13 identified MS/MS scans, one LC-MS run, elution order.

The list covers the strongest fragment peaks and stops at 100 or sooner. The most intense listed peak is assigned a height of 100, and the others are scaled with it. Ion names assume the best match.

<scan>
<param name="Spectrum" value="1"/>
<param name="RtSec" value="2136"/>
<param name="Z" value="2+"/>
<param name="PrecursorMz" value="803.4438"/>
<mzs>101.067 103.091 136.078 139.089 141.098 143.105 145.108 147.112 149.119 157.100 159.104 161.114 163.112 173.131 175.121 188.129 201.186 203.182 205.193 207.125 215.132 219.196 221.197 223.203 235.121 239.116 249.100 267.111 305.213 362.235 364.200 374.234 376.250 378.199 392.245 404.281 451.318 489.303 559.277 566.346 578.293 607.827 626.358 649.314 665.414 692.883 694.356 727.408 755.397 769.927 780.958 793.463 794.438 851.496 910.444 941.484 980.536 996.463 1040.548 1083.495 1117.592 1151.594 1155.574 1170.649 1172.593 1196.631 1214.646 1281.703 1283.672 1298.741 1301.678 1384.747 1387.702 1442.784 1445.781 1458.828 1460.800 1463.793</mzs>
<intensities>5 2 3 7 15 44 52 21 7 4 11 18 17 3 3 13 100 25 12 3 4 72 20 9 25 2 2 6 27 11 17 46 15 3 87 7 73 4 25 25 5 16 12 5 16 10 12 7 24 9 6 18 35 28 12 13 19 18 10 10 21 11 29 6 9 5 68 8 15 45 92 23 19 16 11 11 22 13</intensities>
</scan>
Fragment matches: 305.213 whole tag, 378.199 b4++, 392.245 b1, 451.318 y1, 489.303 b2, 566.346 y2, 578.293 b7++, 607.827 y7++, 626.358 b3, 649.314 internal PHEWV, 665.414 y3, 727.408 a4, 755.397 b4, 794.438 parent-H2O++, 851.496 y4, 941.484 b5, 980.536 y5, 1040.548 b6, 1117.592 y6, 1155.574 b7, 1196.631 y7-H2O, 1214.646 y7
Candidate: [iTRAQ8plex]-SPHEWVDK[iTRAQ8plex] (0.99)
Modifications: an iTRAQ 8-plex tag on the N-terminus and an iTRAQ 8-plex tag on K8
Matched intensity: 34%
Observed mass: 1604.873 Da

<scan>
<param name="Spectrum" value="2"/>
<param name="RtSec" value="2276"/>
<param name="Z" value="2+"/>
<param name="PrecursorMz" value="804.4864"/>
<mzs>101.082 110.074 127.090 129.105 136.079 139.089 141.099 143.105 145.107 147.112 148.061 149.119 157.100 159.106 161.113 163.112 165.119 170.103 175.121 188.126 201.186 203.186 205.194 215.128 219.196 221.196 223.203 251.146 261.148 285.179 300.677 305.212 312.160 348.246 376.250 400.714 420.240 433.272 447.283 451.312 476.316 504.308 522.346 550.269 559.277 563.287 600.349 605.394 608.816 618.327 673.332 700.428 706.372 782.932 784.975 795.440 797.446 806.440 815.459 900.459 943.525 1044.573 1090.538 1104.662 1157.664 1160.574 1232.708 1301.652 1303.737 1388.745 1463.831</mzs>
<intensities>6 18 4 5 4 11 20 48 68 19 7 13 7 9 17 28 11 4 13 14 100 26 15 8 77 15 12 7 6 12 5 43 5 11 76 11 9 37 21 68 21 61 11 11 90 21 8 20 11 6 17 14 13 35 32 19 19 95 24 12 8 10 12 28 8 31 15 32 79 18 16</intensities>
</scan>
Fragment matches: 305.212 whole tag, 376.250 b1, 433.272 b2, 451.312 y1, 476.316 a3, 504.308 b3, 700.428 b5, 797.446 b6-H2O, 815.459 b6, 943.525 b7, 1044.573 b8, 1104.662 y7, 1157.664 b9, 1232.708 y9
Candidate: [iTRAQ8plex]-AGAPVDQTIK[iTRAQ8plex] (0.99)
Modifications: an iTRAQ 8-plex tag on the N-terminus and an iTRAQ 8-plex tag on K10
Matched intensity: 26%
Observed mass: 1606.958 Da

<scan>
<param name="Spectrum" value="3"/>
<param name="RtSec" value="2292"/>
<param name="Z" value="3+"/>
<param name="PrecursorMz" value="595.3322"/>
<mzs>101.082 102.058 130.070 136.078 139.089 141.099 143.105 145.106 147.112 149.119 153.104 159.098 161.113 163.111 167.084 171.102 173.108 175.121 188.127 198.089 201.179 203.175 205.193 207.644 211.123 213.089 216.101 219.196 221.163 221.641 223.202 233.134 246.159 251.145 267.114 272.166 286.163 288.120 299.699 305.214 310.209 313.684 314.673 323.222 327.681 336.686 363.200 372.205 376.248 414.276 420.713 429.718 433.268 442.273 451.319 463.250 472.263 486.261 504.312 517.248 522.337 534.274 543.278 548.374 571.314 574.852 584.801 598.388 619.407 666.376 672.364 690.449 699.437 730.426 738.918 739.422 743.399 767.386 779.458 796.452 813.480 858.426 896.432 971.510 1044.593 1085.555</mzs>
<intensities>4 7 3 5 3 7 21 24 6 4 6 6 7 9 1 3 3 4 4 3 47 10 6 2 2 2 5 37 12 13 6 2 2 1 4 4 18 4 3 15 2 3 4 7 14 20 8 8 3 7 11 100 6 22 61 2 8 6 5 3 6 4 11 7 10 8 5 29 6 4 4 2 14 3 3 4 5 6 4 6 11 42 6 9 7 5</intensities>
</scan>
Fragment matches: 198.089 internal NT-H2O, 216.101 internal NT, 221.641 b1++, 286.163 b2++, 288.120 internal TAD, 299.699 y2++, 305.214 whole tag, 327.681 b3-H2O++, 336.686 b3++, 363.200 b4-H2O++, 372.205 b4++, 414.276 a1, 420.713 b5-H2O++, 429.718 b5++, 442.273 b1, 451.319 y1, 486.261 b6++, 534.274 b7-H2O++, 543.278 b7++, 571.314 b2, 584.801 b8-H2O++, 598.388 y2, 672.364 b3, 699.437 y3, 743.399 b4, 796.452 y4-NH3, 813.480 y4, 858.426 b5, 971.510 b6, 1085.555 b7
Candidate: [iTRAQ8plex]-HETADINTFK[iTRAQ8plex] (0.99)
Modifications: an iTRAQ 8-plex tag on the N-terminus and an iTRAQ 8-plex tag on K10
Matched intensity: 56%
Observed mass: 1782.975 Da

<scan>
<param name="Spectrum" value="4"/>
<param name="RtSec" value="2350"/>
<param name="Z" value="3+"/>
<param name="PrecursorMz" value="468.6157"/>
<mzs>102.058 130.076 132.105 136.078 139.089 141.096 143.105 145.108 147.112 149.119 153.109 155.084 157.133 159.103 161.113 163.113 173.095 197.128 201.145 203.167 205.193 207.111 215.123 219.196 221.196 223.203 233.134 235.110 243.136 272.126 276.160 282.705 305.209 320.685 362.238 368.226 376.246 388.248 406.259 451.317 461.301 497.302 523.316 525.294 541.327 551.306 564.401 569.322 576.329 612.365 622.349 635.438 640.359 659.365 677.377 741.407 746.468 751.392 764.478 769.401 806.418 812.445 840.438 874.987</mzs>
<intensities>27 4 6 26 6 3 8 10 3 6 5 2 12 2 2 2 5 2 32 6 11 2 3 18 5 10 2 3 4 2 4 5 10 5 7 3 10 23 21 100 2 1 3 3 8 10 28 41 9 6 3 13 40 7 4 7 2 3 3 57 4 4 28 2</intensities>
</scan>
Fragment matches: 272.126 internal AEA, 282.705 y2++, 305.209 whole tag, 406.259 b1, 451.317 y1, 541.327 a2, 551.306 b2-H2O, 564.401 y2, 569.322 b2, 612.365 a3, 622.349 b3-H2O, 635.438 y3, 640.359 b3, 741.407 a4, 746.468 y4-H2O, 751.392 b4-H2O, 764.478 y4, 769.401 b4, 812.445 a5, 840.438 b5
Candidate: [iTRAQ8plex]-TYAEAIK[iTRAQ8plex] (0.99)
Modifications: an iTRAQ 8-plex tag on the N-terminus and an iTRAQ 8-plex tag on K7
Matched intensity: 56%
Observed mass: 1402.825 Da

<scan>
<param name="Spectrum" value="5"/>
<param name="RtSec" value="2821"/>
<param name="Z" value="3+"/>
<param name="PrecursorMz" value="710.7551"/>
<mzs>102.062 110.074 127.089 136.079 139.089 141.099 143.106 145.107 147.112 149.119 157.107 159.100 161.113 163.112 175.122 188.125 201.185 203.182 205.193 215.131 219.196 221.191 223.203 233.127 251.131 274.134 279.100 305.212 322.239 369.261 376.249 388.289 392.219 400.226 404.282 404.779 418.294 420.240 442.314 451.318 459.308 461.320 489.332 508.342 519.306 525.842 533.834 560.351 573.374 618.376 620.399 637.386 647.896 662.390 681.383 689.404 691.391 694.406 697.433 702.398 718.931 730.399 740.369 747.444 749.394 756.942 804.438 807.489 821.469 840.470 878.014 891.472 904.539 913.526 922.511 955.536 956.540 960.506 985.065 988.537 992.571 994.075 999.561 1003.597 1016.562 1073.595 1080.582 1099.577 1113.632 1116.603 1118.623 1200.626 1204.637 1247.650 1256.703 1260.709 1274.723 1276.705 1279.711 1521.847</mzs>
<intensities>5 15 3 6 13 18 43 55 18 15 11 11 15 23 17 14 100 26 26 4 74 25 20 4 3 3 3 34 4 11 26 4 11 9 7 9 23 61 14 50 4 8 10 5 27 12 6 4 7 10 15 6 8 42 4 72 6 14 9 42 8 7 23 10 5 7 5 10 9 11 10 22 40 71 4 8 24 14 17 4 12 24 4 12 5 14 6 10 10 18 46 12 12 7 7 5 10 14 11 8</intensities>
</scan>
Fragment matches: 305.212 whole tag, 369.261 b1++, 404.779 b2++, 451.318 y1, 461.320 b3++, 525.842 b4++, 560.351 b5-H2O++, 637.386 y3, 662.390 b7++, 694.406 y4, 718.931 b8++, 747.444 b9++, 807.489 y5, 840.470 b11++, 922.511 y6, 1080.582 y8
Candidate: [iTRAQ8plex]-K[iTRAQ8plex]ALESADLGADK[iTRAQ8plex] (0.90)
Modifications: an iTRAQ 8-plex tag on the N-terminus, an iTRAQ 8-plex tag on K1 and an iTRAQ 8-plex tag on K12
Matched intensity: 14%
Observed mass: 2129.243 Da

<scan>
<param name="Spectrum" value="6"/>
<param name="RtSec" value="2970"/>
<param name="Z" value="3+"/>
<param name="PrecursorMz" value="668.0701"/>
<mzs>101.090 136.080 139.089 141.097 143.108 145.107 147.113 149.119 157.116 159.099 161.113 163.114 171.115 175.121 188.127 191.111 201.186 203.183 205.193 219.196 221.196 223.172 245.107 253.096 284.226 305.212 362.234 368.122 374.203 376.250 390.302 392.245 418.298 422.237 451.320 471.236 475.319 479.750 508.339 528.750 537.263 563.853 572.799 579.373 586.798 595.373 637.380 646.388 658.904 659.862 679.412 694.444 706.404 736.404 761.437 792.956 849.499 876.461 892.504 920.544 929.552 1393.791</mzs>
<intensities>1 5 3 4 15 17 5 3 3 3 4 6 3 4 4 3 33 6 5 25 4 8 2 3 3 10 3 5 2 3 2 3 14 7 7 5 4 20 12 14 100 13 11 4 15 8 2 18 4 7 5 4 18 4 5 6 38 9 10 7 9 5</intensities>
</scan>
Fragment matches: 305.212 whole tag, 390.302 a1, 418.298 b1, 451.320 y1, 508.339 y2, 595.373 y3, 694.444 y4, 736.404 y8++, 761.437 b4, 792.956 y9++, 876.461 b5
Candidate: [iTRAQ8plex]-LLDDDK[iTRAQ8plex]VSGK[iTRAQ8plex] (0.90)
Modifications: an iTRAQ 8-plex tag on the N-terminus, an iTRAQ 8-plex tag on K6 and an iTRAQ 8-plex tag on K10
Matched intensity: 14%
Observed mass: 2001.188 Da

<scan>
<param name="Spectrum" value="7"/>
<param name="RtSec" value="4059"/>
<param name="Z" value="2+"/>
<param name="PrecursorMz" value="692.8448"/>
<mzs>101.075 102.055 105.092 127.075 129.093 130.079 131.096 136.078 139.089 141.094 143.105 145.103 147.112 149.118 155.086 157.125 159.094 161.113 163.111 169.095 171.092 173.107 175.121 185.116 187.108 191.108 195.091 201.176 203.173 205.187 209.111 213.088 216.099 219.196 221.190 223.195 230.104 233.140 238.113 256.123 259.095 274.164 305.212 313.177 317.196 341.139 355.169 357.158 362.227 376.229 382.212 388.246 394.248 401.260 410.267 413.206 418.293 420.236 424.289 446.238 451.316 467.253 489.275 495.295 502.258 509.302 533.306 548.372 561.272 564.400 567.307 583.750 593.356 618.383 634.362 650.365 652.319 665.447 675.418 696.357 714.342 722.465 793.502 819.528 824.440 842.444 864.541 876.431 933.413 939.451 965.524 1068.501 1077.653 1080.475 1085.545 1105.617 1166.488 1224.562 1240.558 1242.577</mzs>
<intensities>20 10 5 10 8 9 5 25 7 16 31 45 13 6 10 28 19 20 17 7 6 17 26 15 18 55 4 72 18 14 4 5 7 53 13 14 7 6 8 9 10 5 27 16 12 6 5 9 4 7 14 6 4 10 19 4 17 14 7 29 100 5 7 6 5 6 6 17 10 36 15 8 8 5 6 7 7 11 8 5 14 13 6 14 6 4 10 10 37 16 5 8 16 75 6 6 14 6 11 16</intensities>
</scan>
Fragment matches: 102.055 imm. E, 159.094 imm. W, 175.121 y1, 305.212 whole tag, 317.196 y3, 424.289 a1, 446.238 y4, 509.302 b2, 561.272 y5, 824.440 b4, 933.413 y8, 939.451 b5, 1068.501 b6
Candidate: [iTRAQ8plex]-FGWEDEAAR (0.90)
Modifications: an iTRAQ 8-plex tag on the N-terminus
Matched intensity: 14%
Observed mass: 1383.675 Da

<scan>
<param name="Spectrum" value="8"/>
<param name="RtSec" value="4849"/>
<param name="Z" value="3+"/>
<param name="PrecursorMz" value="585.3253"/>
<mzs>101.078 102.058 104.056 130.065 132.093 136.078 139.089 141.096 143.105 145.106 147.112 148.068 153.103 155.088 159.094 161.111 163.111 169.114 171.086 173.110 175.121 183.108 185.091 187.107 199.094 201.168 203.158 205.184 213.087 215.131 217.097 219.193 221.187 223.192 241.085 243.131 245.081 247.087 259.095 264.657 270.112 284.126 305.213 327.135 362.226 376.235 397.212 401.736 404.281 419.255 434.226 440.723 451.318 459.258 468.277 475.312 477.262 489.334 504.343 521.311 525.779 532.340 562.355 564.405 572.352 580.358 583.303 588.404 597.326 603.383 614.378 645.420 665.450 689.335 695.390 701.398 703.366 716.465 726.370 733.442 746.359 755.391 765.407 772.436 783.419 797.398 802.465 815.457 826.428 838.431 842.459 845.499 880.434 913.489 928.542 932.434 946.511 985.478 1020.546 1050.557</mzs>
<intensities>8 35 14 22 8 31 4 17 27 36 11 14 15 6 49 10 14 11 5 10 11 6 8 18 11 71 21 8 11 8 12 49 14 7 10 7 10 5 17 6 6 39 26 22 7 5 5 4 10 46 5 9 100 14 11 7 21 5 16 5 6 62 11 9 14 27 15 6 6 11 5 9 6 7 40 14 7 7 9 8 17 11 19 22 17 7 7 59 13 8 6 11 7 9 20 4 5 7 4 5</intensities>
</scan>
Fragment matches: 284.126 internal PAD, 305.213 whole tag, 419.255 b1, 451.318 y1, 504.343 a2, 532.340 b2, 562.355 y2-H2O, 580.358 y2, 695.390 y3, 815.457 b5, 826.428 y4, 928.542 b6
Candidate: [iTRAQ8plex]-NLPADLMDEK[iTRAQ8plex] (0.99)
Modifications: an iTRAQ 8-plex tag on the N-terminus and an iTRAQ 8-plex tag on K10
Matched intensity: 29%
Observed mass: 1752.954 Da
Likely co-fragmented peptide: [iTRAQ8plex]-DGPDGWLNQHADFEK[iTRAQ8plex] (4+), giving 477.262 b2, 746.359 b5, 842.459 y4, 913.489 y5, 1050.557 y6

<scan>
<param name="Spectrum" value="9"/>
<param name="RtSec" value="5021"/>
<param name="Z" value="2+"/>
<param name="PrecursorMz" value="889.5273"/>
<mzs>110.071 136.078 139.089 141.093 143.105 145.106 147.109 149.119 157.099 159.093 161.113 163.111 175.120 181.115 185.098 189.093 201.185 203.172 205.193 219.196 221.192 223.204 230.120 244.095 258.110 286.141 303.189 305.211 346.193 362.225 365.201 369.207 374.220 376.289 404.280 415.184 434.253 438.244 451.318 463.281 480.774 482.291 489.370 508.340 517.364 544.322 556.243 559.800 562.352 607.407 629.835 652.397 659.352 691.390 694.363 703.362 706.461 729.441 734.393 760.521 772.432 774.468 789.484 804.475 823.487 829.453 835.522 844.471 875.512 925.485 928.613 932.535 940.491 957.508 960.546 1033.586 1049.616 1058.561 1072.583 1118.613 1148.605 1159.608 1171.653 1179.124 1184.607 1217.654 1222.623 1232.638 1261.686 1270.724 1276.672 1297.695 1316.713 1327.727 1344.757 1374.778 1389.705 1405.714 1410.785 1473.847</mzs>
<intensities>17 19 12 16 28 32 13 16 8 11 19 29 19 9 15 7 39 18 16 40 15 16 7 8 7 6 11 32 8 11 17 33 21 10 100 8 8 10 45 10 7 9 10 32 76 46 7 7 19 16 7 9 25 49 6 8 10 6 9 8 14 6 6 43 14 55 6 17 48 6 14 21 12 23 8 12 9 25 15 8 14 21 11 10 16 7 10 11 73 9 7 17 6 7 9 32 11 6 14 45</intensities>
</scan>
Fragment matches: 305.211 whole tag, 376.289 a1, 404.280 b1, 451.318 y1, 489.370 a2, 508.340 y2, 517.364 b2, 607.407 y3, 729.441 b4, 835.522 y5, 844.471 b5, 1049.616 y7, 1072.583 b7, 1171.653 b8, 1261.686 y9, 1270.724 b9, 1327.727 b10, 1374.778 y10
Candidate: [iTRAQ8plex]-VLPDDVEVVGK[iTRAQ8plex] (0.99)
Modifications: an iTRAQ 8-plex tag on the N-terminus and an iTRAQ 8-plex tag on K11
Matched intensity: 28%
Observed mass: 1777.040 Da

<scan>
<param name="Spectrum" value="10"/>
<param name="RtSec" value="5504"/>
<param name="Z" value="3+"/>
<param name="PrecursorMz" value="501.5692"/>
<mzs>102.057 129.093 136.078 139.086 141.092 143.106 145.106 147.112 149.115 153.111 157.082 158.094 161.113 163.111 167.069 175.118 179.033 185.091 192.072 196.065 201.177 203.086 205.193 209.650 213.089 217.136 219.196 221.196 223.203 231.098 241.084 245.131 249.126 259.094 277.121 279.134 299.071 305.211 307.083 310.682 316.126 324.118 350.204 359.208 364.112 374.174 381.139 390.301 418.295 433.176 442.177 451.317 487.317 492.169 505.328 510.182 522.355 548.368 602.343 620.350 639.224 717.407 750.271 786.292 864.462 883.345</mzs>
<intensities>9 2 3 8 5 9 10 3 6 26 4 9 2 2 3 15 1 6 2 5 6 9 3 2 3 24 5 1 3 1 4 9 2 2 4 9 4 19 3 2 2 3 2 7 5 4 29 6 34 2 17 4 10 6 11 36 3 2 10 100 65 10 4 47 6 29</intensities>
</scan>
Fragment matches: 158.094 y1-NH3, 175.118 y1, 185.091 internal DP-CO, 213.089 internal DP, 217.136 internal PF-CO, 231.098 internal EE-CO, 241.084 internal EE-H2O, 245.131 internal PF, 249.126 internal FE-CO, 259.094 internal EE, 277.121 internal FE, 305.211 whole tag, 324.118 y2, 364.112 y3-NH3, 374.174 internal PFE, 381.139 y3, 390.301 a1, 418.295 b1, 433.176 y7-H2O++, 442.177 y7++, 487.317 b2-H2O, 492.169 y4-H2O, 505.328 b2, 510.182 y4, 602.343 b3-H2O, 620.350 b3, 639.224 y5, 717.407 b4, 786.292 y6, 864.462 b5, 883.345 y7
Candidate: [iTRAQ8plex]-ISDPFEEGC[Methylthio]R (0.99)
Modifications: an iTRAQ 8-plex tag on the N-terminus and methylthio (MMTS) blocking on C9
Matched intensity: 76%
Observed mass: 1501.686 Da

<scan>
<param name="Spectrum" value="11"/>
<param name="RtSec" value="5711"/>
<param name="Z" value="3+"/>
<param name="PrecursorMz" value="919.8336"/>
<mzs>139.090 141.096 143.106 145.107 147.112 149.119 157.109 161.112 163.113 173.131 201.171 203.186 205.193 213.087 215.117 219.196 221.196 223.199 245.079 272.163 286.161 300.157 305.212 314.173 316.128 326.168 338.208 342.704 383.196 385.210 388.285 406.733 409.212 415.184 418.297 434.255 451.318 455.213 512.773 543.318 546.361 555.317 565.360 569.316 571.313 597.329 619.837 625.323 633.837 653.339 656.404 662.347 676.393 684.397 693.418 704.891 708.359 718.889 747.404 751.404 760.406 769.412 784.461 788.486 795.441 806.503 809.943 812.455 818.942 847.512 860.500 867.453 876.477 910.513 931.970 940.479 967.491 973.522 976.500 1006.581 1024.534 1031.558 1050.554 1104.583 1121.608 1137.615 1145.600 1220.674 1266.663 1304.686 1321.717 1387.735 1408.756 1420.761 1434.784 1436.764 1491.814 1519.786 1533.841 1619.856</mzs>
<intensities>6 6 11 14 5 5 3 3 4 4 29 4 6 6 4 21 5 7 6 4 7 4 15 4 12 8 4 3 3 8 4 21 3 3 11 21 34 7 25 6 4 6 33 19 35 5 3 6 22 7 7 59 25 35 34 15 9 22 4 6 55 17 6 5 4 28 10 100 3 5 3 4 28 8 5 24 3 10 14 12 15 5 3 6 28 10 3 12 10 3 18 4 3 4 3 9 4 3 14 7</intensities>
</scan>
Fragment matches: 286.161 b2++, 300.157 internal LEG, 305.212 whole tag, 314.173 internal EAI, 342.704 b3++, 415.184 internal VDEA, 434.255 b1, 451.318 y1, 512.773 b6++, 543.318 a2, 565.360 y2, 569.316 b7++, 571.313 b2, 625.323 b8-NH3++, 633.837 b8++, 653.339 b9-H2O++, 656.404 a3, 662.347 b9++, 676.393 y3-NH3, 684.397 b3, 693.418 y3, 718.889 b10++, 760.406 b11-H2O++, 769.412 b11++, 795.441 b4-H2O, 806.503 y4, 809.943 b12-H2O++, 818.942 b12++, 860.500 y5-NH3, 867.453 b13-H2O++, 931.970 b14-H2O++, 967.491 b15-H2O++, 976.500 b15++, 1006.581 y6, 1024.534 b6, 1104.583 y7-NH3, 1121.608 y7, 1137.615 b7, 1220.674 y8, 1266.663 b8, 1304.686 y9-NH3, 1321.717 y9, 1436.764 b10, 1491.814 y11, 1519.786 b11-H2O, 1619.856 b12-NH3
Candidate: [iTRAQ8plex]-EHLEPNLEGLTVDEAIQNK[iTRAQ8plex] (0.99)
Modifications: an iTRAQ 8-plex tag on the N-terminus and an iTRAQ 8-plex tag on K19
Matched intensity: 58%
Observed mass: 2756.479 Da

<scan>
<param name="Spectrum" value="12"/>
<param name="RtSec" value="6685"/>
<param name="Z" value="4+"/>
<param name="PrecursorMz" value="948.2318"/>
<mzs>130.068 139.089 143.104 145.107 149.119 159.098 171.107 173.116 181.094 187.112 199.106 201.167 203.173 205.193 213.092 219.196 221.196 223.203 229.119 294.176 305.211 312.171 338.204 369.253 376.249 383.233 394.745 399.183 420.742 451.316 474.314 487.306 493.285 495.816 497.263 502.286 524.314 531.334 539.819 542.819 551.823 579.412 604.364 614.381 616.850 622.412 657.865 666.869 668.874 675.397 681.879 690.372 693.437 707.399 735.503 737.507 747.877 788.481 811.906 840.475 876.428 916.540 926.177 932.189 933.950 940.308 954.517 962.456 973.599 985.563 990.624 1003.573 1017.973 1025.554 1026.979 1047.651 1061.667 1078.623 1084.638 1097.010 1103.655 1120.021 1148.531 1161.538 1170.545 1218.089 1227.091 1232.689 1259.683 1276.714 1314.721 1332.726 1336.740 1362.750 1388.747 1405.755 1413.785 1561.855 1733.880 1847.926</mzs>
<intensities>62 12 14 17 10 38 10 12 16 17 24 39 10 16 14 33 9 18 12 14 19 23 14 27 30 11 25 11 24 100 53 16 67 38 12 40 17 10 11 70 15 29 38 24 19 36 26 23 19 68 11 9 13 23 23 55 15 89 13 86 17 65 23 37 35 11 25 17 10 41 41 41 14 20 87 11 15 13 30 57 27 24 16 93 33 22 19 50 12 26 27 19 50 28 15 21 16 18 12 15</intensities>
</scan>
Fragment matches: 305.211 whole tag, 369.253 b1++, 420.742 y4++, 451.316 y1, 539.819 b4++, 614.381 y2, 668.874 y9++, 690.372 b6++, 737.507 b1, 747.877 b7++, 840.475 y4, 954.517 y5, 1025.554 y6, 1078.623 b4, 1336.740 y9
Candidate: [iTRAQ8plex]-K[iTRAQ8plex]PEDWDDEEDGEWTIPTIANPEYK[iTRAQ8plex] (0.90)
Modifications: an iTRAQ 8-plex tag on the N-terminus, an iTRAQ 8-plex tag on K1 and an iTRAQ 8-plex tag on K24
Matched intensity: 18%
Observed mass: 3788.898 Da

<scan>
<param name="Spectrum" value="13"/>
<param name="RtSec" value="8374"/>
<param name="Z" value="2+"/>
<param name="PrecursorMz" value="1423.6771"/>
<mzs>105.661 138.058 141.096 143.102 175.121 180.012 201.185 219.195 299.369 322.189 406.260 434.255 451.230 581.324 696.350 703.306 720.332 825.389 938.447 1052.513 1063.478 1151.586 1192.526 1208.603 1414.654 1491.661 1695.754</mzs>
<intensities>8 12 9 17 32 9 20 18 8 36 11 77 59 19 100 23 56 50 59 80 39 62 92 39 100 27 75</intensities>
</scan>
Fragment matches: 175.121 y1, 322.189 y2, 406.260 a1, 434.255 b1, 451.230 y3, 581.324 b2, 696.350 b3, 703.306 y6-NH3, 720.332 y6, 825.389 b4, 1052.513 b6, 1063.478 y10, 1151.586 b7, 1192.526 y11, 1208.603 b8, 1414.654 parent-H2O++, 1491.661 y14, 1695.754 y16
Candidate: [iTRAQ8plex]-EFDELNVGFALDEGQASPGDEFR (0.99)
Modifications: an iTRAQ 8-plex tag on the N-terminus
Matched intensity: 86%
Observed mass: 2845.340 Da

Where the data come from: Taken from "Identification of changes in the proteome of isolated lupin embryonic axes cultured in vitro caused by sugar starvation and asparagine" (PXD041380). The study's record names Lupinus albus and Lupinus mutabilis. Experimental condition: material: embryonic axes; time: 96 h in vitro culture; medium: Heller medium. Protein digestion was performed with trypsin. MS/MS acquired on Q Exactive.